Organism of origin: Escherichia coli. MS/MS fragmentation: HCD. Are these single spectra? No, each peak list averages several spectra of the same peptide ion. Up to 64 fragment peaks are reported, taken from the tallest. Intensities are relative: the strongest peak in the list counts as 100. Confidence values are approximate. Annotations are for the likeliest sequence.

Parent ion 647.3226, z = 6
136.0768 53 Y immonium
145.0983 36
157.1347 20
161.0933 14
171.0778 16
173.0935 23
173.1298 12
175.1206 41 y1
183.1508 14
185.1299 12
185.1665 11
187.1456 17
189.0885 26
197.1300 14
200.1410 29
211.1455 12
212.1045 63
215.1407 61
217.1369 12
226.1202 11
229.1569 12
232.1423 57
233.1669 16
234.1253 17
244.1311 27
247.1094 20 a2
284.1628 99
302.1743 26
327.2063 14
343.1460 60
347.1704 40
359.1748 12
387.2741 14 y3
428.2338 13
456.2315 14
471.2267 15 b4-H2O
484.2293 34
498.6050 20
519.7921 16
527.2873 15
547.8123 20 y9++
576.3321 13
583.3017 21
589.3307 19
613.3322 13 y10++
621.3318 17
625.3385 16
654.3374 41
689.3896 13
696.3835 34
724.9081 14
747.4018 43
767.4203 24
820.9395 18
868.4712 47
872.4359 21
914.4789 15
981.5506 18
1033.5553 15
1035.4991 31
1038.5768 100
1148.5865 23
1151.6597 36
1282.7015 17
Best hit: Q(pyro)YITALNIIHYM(ox)HDKYSYEASLMALHDRDVIR
Confidence: less likely
Also possible: Q(pyro)YITALNIIHYMHDKYSYEASLM(ox)ALHDRDVIR [less likely]